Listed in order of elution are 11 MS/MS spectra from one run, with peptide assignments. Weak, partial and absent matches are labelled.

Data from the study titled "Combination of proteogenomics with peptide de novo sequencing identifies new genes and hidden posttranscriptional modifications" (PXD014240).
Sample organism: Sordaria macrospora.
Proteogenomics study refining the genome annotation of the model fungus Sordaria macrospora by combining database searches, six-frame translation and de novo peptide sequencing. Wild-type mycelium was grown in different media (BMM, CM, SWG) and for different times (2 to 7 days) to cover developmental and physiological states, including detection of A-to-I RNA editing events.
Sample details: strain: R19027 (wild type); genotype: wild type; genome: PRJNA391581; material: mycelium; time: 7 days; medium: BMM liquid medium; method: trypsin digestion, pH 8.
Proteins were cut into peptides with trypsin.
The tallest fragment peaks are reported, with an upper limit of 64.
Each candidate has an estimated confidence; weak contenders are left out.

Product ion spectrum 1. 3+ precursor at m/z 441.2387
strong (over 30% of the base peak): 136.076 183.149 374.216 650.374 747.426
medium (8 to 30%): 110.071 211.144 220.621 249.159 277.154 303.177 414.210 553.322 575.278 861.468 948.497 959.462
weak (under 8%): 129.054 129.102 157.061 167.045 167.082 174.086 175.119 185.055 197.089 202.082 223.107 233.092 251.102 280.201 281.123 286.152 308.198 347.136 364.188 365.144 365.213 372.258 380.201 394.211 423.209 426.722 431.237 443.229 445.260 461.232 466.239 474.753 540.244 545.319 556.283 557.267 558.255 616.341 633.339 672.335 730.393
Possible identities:
#1 PLYSNPPIHGAR (prob. 90%)
Marked peaks: 110.071 immonium H | 136.076 immonium Y | 174.086 int(SN-CO) | 175.119 y_1+ | 183.149 a_2+ | 202.082 int(SN) | 211.144 b_2+ | 220.621 y_4++ | 223.107 int(YS-CO) | 233.092 int(YS-H2O) | 249.159 int(LY-CO) | 251.102 int(YS) | 277.154 int(LY) | 286.152 y_3-NH3+ | 303.177 y_3+ | 308.198 int(PPI) | 347.136 int(YSN-H2O) | 364.188 int(LYS) | 365.144 int(YSN) | 374.216 y_7++ | 423.209 y_4-NH3+ | 431.237 y_8++ | 443.229 b_4-H2O+ | 461.232 b_4+ | 466.239 y_9-NH3++ | 474.753 y_9++ | 553.322 y_5+ | 556.283 y_10++ | 557.267 b_5-H2O+ | 558.255 b_5-NH3+ | 575.278 b_5+ | 633.339 y_6-NH3+ | 650.374 y_6+ | 672.335 b_6+ | 730.393 y_7-NH3+ | 747.426 y_7+ | 861.468 y_8+ | 948.497 y_9+

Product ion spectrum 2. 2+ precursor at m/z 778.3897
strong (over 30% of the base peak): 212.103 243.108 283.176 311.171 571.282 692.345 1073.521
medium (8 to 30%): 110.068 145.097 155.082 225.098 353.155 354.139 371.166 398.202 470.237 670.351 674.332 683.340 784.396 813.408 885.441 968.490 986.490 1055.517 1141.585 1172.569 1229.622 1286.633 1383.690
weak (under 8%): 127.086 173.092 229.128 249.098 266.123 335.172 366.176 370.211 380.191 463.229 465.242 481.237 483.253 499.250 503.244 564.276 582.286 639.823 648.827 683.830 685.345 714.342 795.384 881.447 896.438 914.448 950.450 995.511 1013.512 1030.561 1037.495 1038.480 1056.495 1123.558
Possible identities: unidentified

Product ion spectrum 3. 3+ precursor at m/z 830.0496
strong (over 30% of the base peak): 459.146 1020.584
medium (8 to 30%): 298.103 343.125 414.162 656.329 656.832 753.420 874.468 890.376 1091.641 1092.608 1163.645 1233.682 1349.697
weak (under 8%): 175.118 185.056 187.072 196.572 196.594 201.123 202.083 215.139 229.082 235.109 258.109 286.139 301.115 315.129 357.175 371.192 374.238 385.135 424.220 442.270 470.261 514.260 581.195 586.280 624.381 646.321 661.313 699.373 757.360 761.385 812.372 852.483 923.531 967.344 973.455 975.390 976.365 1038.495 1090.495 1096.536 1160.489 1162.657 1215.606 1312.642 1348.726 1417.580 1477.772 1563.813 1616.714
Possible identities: not identified

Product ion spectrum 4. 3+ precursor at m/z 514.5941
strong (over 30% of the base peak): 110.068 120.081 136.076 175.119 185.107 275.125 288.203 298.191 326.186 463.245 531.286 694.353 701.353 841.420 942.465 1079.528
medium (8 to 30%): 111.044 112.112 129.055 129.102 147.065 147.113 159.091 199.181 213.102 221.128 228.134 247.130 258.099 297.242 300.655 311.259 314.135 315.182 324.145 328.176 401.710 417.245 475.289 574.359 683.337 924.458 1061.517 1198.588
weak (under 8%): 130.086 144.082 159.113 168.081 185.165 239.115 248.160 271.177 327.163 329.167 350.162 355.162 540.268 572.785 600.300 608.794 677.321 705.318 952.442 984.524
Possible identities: unidentified

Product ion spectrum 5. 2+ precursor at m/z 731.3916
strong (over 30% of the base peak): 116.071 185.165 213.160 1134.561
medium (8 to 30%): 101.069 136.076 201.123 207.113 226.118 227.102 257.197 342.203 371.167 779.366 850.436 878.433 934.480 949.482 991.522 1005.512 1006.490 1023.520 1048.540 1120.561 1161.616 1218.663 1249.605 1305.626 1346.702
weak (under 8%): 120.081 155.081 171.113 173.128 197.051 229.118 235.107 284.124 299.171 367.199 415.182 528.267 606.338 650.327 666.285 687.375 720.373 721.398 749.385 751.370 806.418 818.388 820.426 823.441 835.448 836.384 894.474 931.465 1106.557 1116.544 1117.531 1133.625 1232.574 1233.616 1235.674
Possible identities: unidentified

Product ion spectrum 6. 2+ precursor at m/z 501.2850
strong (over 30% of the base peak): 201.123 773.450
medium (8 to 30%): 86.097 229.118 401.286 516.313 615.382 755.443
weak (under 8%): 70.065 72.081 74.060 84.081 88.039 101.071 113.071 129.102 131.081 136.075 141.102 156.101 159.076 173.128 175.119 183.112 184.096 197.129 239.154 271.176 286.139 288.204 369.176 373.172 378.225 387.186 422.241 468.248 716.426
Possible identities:
#1 SIEGIVDIR (prob. 60%)
Marked peaks: 72.081 immonium V | 86.097 immonium L/I | 88.039 immonium D | 173.128 a_2+ | 175.119 y_1+ | 183.112 b_2-H2O+ | 201.123 b_2+ | 229.118 int(DI) | 271.176 y_2-NH3+ | 288.204 y_2+ | 369.176 b_4-H2O+ | 387.186 b_4+ | 615.382 y_5+

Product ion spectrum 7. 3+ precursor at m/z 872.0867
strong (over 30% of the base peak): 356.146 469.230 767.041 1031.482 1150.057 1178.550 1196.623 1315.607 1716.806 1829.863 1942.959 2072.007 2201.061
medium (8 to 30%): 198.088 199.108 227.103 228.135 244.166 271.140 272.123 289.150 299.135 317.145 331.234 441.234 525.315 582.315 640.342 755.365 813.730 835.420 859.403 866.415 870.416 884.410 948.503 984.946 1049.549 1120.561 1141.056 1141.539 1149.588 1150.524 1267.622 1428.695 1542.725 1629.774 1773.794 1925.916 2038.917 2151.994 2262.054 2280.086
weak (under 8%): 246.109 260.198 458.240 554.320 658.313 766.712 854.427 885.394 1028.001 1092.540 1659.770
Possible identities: not identified

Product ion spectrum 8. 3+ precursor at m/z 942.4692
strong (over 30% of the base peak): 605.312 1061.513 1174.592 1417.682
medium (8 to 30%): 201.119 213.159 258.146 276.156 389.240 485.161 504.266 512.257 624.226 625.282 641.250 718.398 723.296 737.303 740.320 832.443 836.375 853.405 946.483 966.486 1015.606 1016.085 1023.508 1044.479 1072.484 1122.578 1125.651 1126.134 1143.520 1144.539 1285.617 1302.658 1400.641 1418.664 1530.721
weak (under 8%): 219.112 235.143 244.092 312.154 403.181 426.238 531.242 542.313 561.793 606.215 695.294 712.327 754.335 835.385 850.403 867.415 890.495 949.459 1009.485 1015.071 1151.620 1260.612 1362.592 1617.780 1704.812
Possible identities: unidentified

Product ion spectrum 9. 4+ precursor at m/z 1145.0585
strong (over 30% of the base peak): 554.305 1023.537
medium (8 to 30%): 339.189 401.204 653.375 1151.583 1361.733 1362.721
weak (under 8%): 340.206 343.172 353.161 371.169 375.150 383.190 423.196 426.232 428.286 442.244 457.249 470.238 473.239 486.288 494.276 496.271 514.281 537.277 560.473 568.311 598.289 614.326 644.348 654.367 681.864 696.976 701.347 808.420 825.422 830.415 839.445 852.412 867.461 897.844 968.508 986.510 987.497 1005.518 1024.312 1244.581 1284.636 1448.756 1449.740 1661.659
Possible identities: unknown

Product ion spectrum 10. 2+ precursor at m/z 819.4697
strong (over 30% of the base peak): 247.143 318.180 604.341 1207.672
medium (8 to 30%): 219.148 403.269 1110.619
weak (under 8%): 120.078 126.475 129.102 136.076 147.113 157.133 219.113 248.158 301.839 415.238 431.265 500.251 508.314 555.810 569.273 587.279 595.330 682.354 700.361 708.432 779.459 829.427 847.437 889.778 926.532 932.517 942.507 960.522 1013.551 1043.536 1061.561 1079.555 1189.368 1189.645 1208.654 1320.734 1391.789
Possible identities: unassigned

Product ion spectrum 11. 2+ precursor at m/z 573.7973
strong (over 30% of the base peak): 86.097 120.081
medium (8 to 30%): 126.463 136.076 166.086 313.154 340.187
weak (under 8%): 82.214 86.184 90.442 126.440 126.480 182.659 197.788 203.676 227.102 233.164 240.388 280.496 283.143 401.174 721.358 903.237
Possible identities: unidentified